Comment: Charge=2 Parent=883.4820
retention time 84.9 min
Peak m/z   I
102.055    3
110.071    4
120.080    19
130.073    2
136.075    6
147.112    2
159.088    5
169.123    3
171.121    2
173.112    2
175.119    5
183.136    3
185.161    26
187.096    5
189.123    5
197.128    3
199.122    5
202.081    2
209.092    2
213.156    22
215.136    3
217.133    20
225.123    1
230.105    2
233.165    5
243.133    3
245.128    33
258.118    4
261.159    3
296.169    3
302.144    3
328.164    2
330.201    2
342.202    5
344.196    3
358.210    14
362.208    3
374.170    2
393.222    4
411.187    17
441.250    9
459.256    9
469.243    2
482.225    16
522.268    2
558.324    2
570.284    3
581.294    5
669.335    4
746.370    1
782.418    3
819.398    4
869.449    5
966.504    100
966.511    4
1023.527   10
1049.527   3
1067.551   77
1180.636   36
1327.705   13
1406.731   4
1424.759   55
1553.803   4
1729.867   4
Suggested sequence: VLEPFITPSLFEAFR (prob. 0.99)
Formula: C86H128N18O22
Calculated monoisotopic mass: 1764.9451 Da
Error: +2.5 ppm
Intensity explained: 68%
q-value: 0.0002
Neutral mass: 1764.949 Da
Cleavage: one end was not made by the enzyme
Explained peaks: y1 +R at 175.12; y3 +AF at 393.22; y4 +E at 522.27; y5 +F at 669.34; y6 +L at 782.42; y7 +S at 869.45; y8 +P at 966.50; y9 +T at 1067.55; y10 +I at 1180.64; y11 +F at 1327.71; y12 +P at 1424.76; y13 +E at 1553.80; b3 +VLE at 342.20; internal PF-CO at 217.13; internal LE-H2O at 225.12; internal FI-CO at 233.17; internal LE at 243.13; internal PF at 245.13; internal FI at 261.16; internal FIT-H2O at 344.20; internal PFI at 358.21; internal FIT at 362.21; internal EPF at 374.17; internal PFIT at 459.26; imm E at 102.06; imm F at 120.08

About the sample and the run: enzyme=trypsin.